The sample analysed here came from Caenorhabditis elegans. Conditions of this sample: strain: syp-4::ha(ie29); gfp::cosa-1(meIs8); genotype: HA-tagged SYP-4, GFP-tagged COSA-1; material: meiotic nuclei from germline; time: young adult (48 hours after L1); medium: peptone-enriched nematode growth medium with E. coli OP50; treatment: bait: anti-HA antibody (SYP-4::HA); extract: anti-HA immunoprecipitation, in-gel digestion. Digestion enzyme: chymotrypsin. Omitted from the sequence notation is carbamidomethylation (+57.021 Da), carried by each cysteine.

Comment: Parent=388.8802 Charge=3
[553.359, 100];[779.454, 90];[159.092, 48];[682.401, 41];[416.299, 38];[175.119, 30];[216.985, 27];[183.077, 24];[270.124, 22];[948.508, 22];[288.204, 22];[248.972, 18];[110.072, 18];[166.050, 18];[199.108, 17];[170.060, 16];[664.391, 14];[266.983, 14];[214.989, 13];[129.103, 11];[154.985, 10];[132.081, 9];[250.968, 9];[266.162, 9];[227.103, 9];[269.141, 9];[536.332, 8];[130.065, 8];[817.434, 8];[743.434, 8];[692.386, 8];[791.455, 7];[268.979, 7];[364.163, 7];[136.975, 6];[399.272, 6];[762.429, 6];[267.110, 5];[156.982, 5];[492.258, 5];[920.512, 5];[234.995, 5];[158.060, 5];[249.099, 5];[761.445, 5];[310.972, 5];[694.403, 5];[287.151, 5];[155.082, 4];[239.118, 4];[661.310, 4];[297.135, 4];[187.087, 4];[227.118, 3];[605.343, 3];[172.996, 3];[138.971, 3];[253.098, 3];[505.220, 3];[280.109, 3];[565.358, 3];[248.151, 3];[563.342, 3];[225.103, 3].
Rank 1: AQWPEHKLR, near certain
Modifications: none
Chemical formula: C53H81N17O13
Monoisotopic mass: 1163.6200 Da
Precursor error: -1.0 ppm
Matched intensity: 63%
From protein: Vitellogenin-6 (vit-6, P18948)
Residues: 1617-1625
Specificity: one end was not made by the enzyme
Order taken from the database: A1-W3
Ion assignments:
110.07  immonium H
159.09  immonium W
175.12  y1
183.08  b2-17
199.11  PE-28 internal
227.10  PE internal
249.10  EH-18 internal
266.16  HK internal
267.11  EH internal
288.20  y2
364.16  PEH internal
399.27  y3-17
416.30  y3
492.26  PEHK internal
536.33  y4-17
553.36  y4
605.34  PEHKL internal
664.39  y5-18
682.40  y5
761.45  y6-18
762.43  y6-17
779.45  y6
948.51  y7-17